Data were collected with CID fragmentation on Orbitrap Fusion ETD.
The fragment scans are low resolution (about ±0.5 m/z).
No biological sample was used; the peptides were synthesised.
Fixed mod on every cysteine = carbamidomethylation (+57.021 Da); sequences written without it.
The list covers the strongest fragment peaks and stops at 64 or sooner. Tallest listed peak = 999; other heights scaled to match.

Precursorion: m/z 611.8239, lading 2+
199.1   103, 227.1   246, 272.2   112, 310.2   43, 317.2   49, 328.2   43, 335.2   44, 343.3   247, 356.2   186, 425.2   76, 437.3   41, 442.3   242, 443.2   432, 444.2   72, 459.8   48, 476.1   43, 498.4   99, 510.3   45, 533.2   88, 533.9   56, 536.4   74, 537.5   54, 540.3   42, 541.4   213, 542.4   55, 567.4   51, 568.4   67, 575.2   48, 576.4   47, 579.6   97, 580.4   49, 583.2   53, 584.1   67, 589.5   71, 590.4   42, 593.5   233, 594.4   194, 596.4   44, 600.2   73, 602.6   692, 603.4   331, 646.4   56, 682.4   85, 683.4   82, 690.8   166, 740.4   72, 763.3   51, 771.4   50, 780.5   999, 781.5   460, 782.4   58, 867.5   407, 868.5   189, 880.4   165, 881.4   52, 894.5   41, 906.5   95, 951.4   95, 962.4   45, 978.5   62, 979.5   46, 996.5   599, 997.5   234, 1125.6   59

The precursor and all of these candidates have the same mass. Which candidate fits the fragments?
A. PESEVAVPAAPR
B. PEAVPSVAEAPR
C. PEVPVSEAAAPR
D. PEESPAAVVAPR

Answer D: PEESPAAVVAPR. b and y ion matches: 11 for A, 8 for B, 8 for C and 17 for D.

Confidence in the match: 99%
Annotation:
- 199.1: a2
- 227.1: b2
- 272.2: y2
- 328.2: a3
- 343.3: y3
- 356.2: b3
- 442.3: y4
- 443.2: b4
- 444.2: b4 iso1
- 540.3: b5
- 541.4: y5
- 542.4: y5 iso1
- 602.6: precursor-H2O 2+
- 682.4: b7
- 683.4: y7
- 763.3: b8-H2O
- 780.5: y8
- 867.5: y9
- 868.5: y9 iso1
- 880.4: b9
- 881.4: b9 iso1
- 951.4: b10
- 978.5: y10-H2O
- 996.5: y10
- 997.5: y10 iso1
- 1125.6: y11